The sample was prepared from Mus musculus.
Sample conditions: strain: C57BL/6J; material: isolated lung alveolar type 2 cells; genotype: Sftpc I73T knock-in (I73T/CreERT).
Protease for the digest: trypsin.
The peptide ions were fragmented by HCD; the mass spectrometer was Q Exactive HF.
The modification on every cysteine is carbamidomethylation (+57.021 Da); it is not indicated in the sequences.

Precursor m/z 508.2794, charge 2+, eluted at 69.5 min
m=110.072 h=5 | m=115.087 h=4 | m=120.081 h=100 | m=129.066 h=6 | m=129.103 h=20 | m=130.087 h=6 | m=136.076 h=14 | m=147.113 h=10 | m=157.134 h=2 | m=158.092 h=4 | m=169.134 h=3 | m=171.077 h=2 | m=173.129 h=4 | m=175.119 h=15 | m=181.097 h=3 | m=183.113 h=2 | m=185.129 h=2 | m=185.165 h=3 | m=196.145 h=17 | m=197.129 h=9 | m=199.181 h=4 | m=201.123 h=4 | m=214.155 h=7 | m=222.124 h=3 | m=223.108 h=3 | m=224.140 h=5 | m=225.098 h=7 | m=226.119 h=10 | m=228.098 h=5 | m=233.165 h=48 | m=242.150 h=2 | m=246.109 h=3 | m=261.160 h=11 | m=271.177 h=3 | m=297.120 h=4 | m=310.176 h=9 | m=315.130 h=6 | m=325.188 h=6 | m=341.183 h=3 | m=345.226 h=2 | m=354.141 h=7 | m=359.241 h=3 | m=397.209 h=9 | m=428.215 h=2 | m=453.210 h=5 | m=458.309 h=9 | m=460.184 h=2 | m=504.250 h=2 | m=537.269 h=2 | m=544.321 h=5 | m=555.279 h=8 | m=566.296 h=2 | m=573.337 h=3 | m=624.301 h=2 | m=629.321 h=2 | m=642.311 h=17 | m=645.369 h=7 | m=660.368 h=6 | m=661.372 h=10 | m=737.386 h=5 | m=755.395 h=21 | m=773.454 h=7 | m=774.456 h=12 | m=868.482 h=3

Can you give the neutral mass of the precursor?
M = (m/z − 1.00728) × 2 = 1014.544 Da.

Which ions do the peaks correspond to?
  120.081 imm F
  233.165 a2+
  755.395 y7+
  129.103 y1-H2O+
  642.311 y6+
  136.076 imm Y
  261.160 b2+
  147.113 y1+
  310.176 y2+
  397.209 y3+
  555.279 y5+
  130.087 y1-NH3+
  228.098 internal SGT-H2O
  737.386 y7-H2O+
  201.123 internal LS
  173.129 internal LS-CO
  246.109 internal SGT
  868.482 y8+
  624.301 y6-H2O+
  183.113 internal LS-H2O
  537.269 y5-H2O+

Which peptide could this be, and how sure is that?
FLLSGTSYK (99%)

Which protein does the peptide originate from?
Trifunctional enzyme subunit beta, mitochondrial (Hadhb, Q99JY0), residues 65 to 73.

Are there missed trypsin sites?
None present.